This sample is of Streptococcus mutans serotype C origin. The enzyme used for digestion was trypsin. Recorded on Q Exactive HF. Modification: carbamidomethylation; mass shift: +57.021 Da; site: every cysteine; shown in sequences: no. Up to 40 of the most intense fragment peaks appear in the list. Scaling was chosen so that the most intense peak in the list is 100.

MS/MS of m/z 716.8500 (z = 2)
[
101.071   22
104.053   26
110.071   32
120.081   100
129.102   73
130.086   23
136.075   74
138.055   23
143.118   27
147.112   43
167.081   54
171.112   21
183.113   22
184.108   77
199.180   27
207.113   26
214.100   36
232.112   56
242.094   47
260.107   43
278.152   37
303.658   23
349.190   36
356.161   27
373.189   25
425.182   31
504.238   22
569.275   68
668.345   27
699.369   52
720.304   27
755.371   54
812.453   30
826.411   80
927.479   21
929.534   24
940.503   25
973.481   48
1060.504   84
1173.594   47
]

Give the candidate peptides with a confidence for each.
1. QM[+15.9949]LAFASVGYAMK - 98%

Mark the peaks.
  120.08 imm F
  826.41 y8
  136.08 imm Y
  129.10 y1-H2O
  569.28 y5
  755.37 y7
  973.48 y9
  147.11 y1
  278.15 y2
  349.19 y3
  668.35 y6
  104.05 imm M
  130.09 y1-NH3
  101.07 a1

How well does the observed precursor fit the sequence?
With a calculated m/z of 716.8518, the error comes to -2.5 ppm.

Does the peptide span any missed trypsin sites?
The peptide contains none.

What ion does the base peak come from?
The peak at m/z 120.081 is assigned to imm F, which represents the immonium ion of phenylalanine.